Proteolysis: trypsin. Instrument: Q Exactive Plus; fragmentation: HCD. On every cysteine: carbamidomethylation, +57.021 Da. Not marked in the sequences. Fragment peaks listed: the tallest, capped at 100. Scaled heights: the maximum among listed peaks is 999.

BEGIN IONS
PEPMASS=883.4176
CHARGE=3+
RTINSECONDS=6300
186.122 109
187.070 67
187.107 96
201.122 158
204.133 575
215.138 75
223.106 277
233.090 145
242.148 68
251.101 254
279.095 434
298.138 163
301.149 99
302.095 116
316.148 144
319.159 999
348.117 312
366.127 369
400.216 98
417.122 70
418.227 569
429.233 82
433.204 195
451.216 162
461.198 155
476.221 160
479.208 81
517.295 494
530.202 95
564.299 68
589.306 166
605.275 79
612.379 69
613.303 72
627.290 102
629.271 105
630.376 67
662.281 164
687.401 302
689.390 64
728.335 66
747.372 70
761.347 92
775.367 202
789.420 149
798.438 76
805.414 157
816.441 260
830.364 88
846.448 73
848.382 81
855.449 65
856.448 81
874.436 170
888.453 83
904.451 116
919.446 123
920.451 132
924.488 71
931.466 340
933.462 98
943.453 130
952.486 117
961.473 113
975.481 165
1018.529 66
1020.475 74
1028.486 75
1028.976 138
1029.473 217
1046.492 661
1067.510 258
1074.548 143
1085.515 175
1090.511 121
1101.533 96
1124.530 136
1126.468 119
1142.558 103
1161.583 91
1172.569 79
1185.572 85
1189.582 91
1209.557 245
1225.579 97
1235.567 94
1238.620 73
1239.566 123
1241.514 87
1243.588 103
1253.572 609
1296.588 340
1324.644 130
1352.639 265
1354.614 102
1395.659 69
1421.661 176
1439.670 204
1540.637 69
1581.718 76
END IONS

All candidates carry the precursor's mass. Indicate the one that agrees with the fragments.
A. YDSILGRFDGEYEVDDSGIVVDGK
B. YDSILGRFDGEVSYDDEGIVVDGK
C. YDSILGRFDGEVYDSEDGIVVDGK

Best fit: B

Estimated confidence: very strong, 99%
Ions assigned:
* 319.159 = y3
* 1046.492 = y10
* 1253.572 = b11
* 204.133 = y2
* 418.227 = y4
* 517.295 = y5
* 279.095 = b2
* 366.127 = b3
* 931.466 = y9
* 1296.588 = y12
* 348.117 = b3-H2O
* 687.401 = y7
* 1352.639 = b12
* 816.441 = y8
* 1067.510 = b9
* 251.101 = a2
* 1209.557 = y11
* 1029.473 = y10-NH3
* 1439.670 = b13
* 1421.661 = b13-H2O
* 1085.515 = y20 2+
* 298.138 = internal-DSI-H2O
* 451.216 = a4
* 476.221 = internal-GRFD
* 201.122 = internal-SI
* 805.414 = b7
* 461.198 = b4-H2O
* 316.148 = internal-DSI
* 1028.976 = y19 2+
* 1124.530 = b10
* 1324.644 = a12
* 952.486 = b8
* 302.095 = internal-DGE
* 186.122 = y2-H2O
* 627.290 = b11 2+
* 301.149 = y3-H2O
* 400.216 = y4-H2O
* 1225.579 = a11
* 187.107 = y2-NH3
* 1235.567 = b11-H2O
* 1185.572 = y22 2+
* 429.233 = internal-DSIL
* 479.208 = b4
* 605.275 = y11 2+
* 1581.718 = y15
* 1028.486 = y10-H2O
* 924.488 = a8
* 417.122 = internal-DDEG
* 1395.659 = y13
* 187.070 = internal-GE
* 630.376 = y6